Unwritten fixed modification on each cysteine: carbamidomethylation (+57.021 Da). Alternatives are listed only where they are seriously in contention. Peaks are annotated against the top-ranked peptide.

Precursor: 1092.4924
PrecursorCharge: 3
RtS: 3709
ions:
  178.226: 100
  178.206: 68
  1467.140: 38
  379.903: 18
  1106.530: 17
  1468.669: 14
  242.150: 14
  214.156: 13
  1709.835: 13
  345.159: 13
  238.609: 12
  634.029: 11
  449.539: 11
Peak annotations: 214.156 a2 | 242.150 b2 | 1106.530 y10 | 1467.140 y26^2+
Leading candidate: QLTPPEGSSK(+114.04)SEQDQAENEGEDSAVLMER
Assignment confidence: 0.60
Measured neutral mass: 3274.455 Da

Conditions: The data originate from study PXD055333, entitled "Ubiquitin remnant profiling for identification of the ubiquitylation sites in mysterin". Organism: Homo sapiens. Experimental condition: strain: HEK293T; material: cells; genotype: mysterin RING finger mutant (H4014N) overexpression; extract: K-ε-GG ubiquitin remnant peptide enrichment. Protein cleavage by trypsin. Instrument: Orbitrap Fusion Lumos; fragmentation: HCD.